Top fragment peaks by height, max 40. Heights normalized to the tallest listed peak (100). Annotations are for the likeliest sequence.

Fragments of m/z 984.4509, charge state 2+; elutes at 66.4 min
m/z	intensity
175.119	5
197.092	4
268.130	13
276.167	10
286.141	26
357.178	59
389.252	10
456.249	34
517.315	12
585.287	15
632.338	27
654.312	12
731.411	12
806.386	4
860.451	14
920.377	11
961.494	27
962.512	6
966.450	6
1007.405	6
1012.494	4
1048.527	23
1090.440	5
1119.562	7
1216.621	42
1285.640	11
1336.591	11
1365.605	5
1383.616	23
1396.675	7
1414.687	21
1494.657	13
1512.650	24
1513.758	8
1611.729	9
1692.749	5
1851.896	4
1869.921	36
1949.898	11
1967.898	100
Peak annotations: y_1 +R at 175.119; y_2 +T at 276.167; y_3 +L at 389.252; y_4 +Q at 517.315; y_5 +D at 632.338; y_6 +V at 731.411; y_7 +E at 860.451; y_8 +T at 961.494; y_9 +S at 1048.527; y_10 +A at 1119.562; y_11 +P at 1216.621; y_12 +S[Phospho] at 1383.616; y_13 +E at 1512.650; y_14 +V at 1611.729; b_3 +[Acetyl]-ATA at 286.141; b_4 +A at 357.178; b_5 +V at 456.249; b_6 +E at 585.287; b_9 +S[Phospho]PA at 920.377; b_10 +S at 1007.405; b_16 at 1692.749; y_12-H3PO4 at 1285.640; y_12-H2O at 1365.605; y_13-H3PO4 at 1414.687; y_13-H2O at 1494.657; y_14-H3PO4 at 1513.758; b_2-H2O at 197.092; b_3-H2O at 268.130; b_7-H3PO4 at 654.312; b_11-H2O at 1090.440; prec at 1967.898
Sequence: [Acetyl]-ATAAVES[Phospho]PASTEVDQLTR - 99%
Modified residues: acetylation on the N-terminus and phosphorylation on S7
Chemical formula: C78H131N22O35P
Calculated mass: 1966.8885 Da
Precursor error: -0.6 ppm
Matched intensity: 87%
Stretches of unproven order: A1-A3

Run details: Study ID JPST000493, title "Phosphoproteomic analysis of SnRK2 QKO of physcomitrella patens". Recorded for this sample: organism: Physcomitrella patens. Digested with trypsin. These spectra were measured on TripleTOF 5600.